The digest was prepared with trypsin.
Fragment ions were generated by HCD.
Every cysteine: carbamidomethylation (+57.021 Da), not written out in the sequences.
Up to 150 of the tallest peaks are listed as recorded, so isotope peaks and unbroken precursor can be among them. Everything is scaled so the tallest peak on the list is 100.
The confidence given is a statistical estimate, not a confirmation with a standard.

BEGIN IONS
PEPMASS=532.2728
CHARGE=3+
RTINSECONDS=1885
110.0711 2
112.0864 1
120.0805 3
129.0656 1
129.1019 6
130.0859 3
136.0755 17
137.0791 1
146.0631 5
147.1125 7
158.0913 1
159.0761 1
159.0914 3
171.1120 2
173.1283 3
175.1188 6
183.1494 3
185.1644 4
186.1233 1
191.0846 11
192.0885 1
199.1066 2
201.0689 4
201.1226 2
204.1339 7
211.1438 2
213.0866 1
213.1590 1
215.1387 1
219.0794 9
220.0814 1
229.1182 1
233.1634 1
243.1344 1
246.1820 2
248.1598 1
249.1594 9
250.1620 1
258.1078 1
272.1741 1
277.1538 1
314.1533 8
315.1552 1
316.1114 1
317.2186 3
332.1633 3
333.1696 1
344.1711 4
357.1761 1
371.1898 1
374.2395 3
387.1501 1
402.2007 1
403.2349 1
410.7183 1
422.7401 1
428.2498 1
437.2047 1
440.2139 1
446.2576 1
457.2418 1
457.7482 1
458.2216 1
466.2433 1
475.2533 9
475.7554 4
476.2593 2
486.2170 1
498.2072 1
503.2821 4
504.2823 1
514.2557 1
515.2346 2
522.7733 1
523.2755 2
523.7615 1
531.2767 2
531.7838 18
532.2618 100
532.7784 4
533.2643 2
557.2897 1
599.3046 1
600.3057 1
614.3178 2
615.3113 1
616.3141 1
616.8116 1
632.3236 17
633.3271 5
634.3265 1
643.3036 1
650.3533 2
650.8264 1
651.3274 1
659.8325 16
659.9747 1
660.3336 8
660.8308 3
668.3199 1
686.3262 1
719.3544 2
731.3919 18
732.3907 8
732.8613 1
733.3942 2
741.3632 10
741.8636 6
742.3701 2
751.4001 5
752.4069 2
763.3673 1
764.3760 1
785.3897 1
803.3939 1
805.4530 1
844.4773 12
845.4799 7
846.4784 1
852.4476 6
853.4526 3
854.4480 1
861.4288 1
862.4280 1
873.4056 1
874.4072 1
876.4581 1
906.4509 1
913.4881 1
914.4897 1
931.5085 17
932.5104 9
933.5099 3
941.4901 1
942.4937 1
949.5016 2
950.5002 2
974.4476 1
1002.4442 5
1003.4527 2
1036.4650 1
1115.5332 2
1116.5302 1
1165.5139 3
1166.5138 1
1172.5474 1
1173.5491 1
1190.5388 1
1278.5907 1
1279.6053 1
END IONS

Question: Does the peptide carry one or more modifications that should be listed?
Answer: No, none to report.

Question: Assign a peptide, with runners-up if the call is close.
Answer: LYSVRDAASGEEIGK
Certainty: 0.98
Close rivals: nothing close

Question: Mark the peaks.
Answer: 147.1125 -> y1; 204.1339 -> y2; 317.2186 -> y3; 446.2576 -> y4; 632.3236 -> y6; 719.3544 -> y7; 861.4288 -> y9; 616.3141 -> y12²⁺; 659.8325 -> y13²⁺; 741.3632 -> y14²⁺; 277.1538 -> b2; 876.4581 -> b8; 1278.5907 -> b12; 129.1019 -> y1-H2O; 130.0859 -> y1-NH3; 186.1233 -> y2-H2O; 428.2498 -> y4-H2O; 557.2897 -> y5-H2O; 614.3178 -> y6-H2O; 1115.5332 -> y11-NH3; 650.8264 -> y13-H2O²⁺; 249.1594 -> a2; 258.1078 -> internal DAA; 316.1114 -> internal GEE; 112.0864 -> imm. R-NH3; 136.0755 -> imm. Y; 137.0791 -> imm. Y M+1; 250.1620 -> a2 M+1; 616.8116 -> y12²⁺ M+1; 633.3271 -> y6 M+1; 634.3265 -> y6 M+2; 651.3274 -> y13-H2O²⁺ M+1; 660.3336 -> y13²⁺ M+1; 660.8308 -> y13²⁺ M+2; 741.8636 -> y14²⁺ M+1; 742.3701 -> y14²⁺ M+2; 1116.5302 -> y11-NH3 M+1
Likely co-fragmented peptide: LPTTGMTITK [z=2] - 211.1438 -> b2; 248.1598 -> y2; 650.3533 -> y6; 751.4001 -> y7; 852.4476 -> y8; 949.5016 -> y9